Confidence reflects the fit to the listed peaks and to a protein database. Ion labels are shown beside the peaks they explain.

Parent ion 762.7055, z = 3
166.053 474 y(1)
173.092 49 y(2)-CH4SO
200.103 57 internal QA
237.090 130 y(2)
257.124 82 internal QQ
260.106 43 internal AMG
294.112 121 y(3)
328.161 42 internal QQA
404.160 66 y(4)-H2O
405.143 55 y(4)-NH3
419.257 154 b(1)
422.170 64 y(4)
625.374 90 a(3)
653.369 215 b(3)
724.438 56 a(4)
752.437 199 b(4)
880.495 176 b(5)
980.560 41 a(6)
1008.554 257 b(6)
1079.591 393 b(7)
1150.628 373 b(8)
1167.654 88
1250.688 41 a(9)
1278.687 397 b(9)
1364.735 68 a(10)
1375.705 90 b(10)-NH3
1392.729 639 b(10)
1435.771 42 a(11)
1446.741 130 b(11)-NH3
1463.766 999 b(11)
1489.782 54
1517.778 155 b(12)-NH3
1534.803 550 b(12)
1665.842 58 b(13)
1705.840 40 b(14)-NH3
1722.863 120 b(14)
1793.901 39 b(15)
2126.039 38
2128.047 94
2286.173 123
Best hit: (+304.21)-NPHVQQAAQNAAMGAAQGAM(+15.99)
Confidence: firm, 99%
PTMs: a TMTpro tag on the N-terminus and oxidation on M20 | Elemental formula: C87[13C]7H153N29[15N]2O31S2 | Monoisotopic mass: 2285.0966 Da | Precursor mass error: -0.8 ppm | Bond coverage: 18 of 19 | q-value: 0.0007 | Order taken from the database: P2-H3

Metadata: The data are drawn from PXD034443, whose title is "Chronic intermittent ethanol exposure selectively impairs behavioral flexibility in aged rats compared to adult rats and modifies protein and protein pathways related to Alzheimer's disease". Species sampled: Rattus norvegicus. Experimental condition: material: hippocampus; time: aged (70 weeks old at start); tmt mix: ethanol gavage and water gavage rats; fraction: 20. Enzyme: trypsin. Run on Q Exactive HF.